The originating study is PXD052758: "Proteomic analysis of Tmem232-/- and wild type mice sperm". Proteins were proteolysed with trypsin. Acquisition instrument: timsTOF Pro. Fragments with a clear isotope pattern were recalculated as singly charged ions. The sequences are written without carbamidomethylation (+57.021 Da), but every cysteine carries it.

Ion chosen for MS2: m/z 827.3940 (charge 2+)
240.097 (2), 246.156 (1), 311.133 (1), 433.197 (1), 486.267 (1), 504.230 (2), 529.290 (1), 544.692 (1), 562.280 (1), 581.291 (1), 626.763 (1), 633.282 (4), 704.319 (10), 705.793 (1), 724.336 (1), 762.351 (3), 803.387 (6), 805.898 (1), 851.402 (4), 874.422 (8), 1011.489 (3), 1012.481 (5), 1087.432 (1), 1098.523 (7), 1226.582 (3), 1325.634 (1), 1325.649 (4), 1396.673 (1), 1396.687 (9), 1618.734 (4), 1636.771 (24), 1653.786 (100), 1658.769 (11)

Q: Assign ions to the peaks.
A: y2 246.16, y5 633.28, y6 704.32, y7 803.39, y8 874.42, y9 1011.49, y10 1098.52, y11 1226.58, y12 1325.65, y13 1396.69, b8 851.40, b2-H2O 240.10, b3-H2O 311.13, b7-H2O 762.35, parent 1653.79

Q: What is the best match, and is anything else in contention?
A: EQAVQSHAVAEEEAR (99%)

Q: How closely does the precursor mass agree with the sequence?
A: Compared with the calculated m/z (827.3950), the error amounts to -1.2 ppm.

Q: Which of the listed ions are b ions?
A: b8.

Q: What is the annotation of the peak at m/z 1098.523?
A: m/z 1098.523: y10, the last 10 residues (SHAVAEEEAR), charge 1+.

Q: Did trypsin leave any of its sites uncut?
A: No.